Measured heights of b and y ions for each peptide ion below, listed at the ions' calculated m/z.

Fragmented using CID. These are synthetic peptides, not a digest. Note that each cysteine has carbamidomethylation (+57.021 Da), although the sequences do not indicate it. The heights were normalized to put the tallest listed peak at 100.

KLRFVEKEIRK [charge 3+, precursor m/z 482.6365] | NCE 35
273.174 : 4% y4++
303.214 : 4% y2
322.716 : 6% b5++
337.221 : 23% y5++
387.237 : 11% b6++
398.287 : 8% b3
401.743 : 4% y6++
416.298 : 34% y3
451.277 : 30% y7++
515.806 : 17% b8++
524.811 : 4% y8++
545.341 : 62% y4
572.348 : 4% b9++
602.862 : 8% y9++
644.424 : 6% b5
650.398 : 9% b10++
659.404 : 100% y10++
673.436 : 17% y5
773.467 : 28% b6
802.478 : 6% y6

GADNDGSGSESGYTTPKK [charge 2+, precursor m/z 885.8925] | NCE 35
275.208 : 2% y2
358.136 : 1% b4
372.261 : 45% y3
473.308 : 44% y4
505.761 : 1% y9++
530.184 : 1% b6
574.356 : 22% y5
617.216 : 5% b7
621.304 : 3% y12++
674.238 : 4% b8
707.328 : 13% y14++
737.419 : 14% y6
761.270 : 1% b9
764.350 : 65% y15++
794.441 : 34% y7
812.840 : 19% b17++
821.863 : 62% y16++
857.382 : 6% y17++
881.473 : 1% y8
977.344 : 4% b11
1010.515 : 23% y9
1034.366 : 2% b12
1097.547 : 22% y10
1154.569 : 55% y11
1197.429 : 6% b13
1241.601 : 25% y12
1298.477 : 100% b14
1399.524 : 13% b15
1413.649 : 12% y14
1527.692 : 1% y15
1624.672 : 4% b17
1642.719 : 3% y16

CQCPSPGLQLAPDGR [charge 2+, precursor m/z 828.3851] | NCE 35
232.140 : 2% y2
289.096 : 11% b2
347.167 : 3% y3
444.220 : 94% y4
449.127 : 33% b3
512.283 : 1% y10++
515.257 : 36% y5
546.180 : 1% b4
555.799 : 2% y11++
604.325 : 3% y12++
628.341 : 18% y6
633.212 : 15% b5
684.340 : 34% y13++
748.370 : 2% y14++
756.400 : 27% y7
787.286 : 4% b7
869.484 : 3% y8
900.370 : 15% b8
926.505 : 3% y9
1023.558 : 53% y10
1028.429 : 11% b9
1110.590 : 4% y11
1141.513 : 34% b10
1207.643 : 83% y12
1212.550 : 100% b11
1367.674 : 25% y13
1424.630 : 8% b13
1481.651 : 2% b14

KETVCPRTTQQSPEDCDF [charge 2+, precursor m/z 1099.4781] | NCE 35
359.193 : 2% b3
441.144 : 8% y3
458.261 : 5% b4
537.274 : 1% b9++
556.171 : 2% y4
601.303 : 2% b10++
618.292 : 3% b5
665.333 : 2% b11++
708.849 : 5% b12++
715.344 : 3% b6
757.375 : 2% b13++
782.266 : 52% y6
821.896 : 13% b14++
869.298 : 14% y7
870.851 : 20% y14++
871.445 : 9% b7
879.410 : 68% b15++
959.425 : 13% b16++
970.909 : 10% y16++
997.357 : 7% y8
1016.939 : 100% b17++
1035.431 : 38% y17++
1073.541 : 4% b9
1125.415 : 2% y9
1201.599 : 18% b10
1226.463 : 4% y10
1329.658 : 18% b11
1416.690 : 32% b12
1483.612 : 2% y12
1513.743 : 2% b13
1580.665 : 25% y13
1642.785 : 1% b14
1740.695 : 14% y14
1757.812 : 4% b15
1839.764 : 1% y15
1940.811 : 2% y16

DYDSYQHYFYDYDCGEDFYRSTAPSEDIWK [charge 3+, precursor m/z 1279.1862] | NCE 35
389.193 : 1% y6++
437.719 : 1% y7++
446.276 : 6% y3
455.172 : 2% b7++
481.157 : 3% b4
523.761 : 1% y9++
561.303 : 7% y4
567.277 : 2% y10++
610.238 : 1% b9++
644.220 : 4% b5
645.328 : 3% y11++
690.346 : 5% y5
691.770 : 5% b10++
726.859 : 12% y12++
749.283 : 3% b11++
772.278 : 4% b6
777.378 : 4% y6
800.394 : 41% y13++
830.815 : 3% b12++
857.907 : 6% y14++
874.430 : 34% y7
888.328 : 3% b13++
909.337 : 23% b7
922.429 : 2% y15++
945.468 : 16% y8
950.939 : 6% y16++
968.344 : 4% b14++
996.854 : 3% b15++
1030.955 : 89% y17++
1046.515 : 11% y9
1061.376 : 8% b16++
1072.401 : 33% b8
1088.468 : 17% y18++
1118.889 : 7% b17++
1133.547 : 15% y10
1170.000 : 100% y19++
1192.423 : 6% b18++
1219.469 : 26% b9
1227.513 : 43% y20++
1289.648 : 5% y11
1309.045 : 35% y21++
1352.006 : 5% b20++
1382.532 : 85% b10
1395.522 : 7% b21++
1446.046 : 9% b22++
1452.712 : 3% y12
1464.111 : 46% y23++
1481.564 : 34% b23++
1497.559 : 43% b11
1530.090 : 1% b24++
1532.640 : 53% y24++
1573.607 : 1% b25++
1596.669 : 8% y25++
1599.780 : 13% y13
1638.128 : 21% b26++
1660.623 : 12% b12
1678.201 : 6% y26++
1695.641 : 69% b27++
1721.717 : 3% y27++
1752.183 : 39% b28++
1775.650 : 25% b13
1843.850 : 2% y15
1845.223 : 10% b29++
1900.871 : 1% y16
1935.680 : 2% b14
1992.702 : 3% b15

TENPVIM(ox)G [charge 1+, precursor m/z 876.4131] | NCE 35
336.159 : 13% y3
345.140 : 3% b3
442.193 : 2% b4
532.280 : 100% y5
541.262 : 21% b5
646.323 : 47% y6
654.346 : 93% b6
801.381 : 93% b7

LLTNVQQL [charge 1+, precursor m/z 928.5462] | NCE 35
328.223 : 7% b3
388.219 : 14% y3
442.266 : 3% b4
487.287 : 2% y4
541.334 : 29% b5
601.330 : 9% y5
669.393 : 36% b6
702.378 : 39% y6
797.452 : 100% b7
815.462 : 6% y7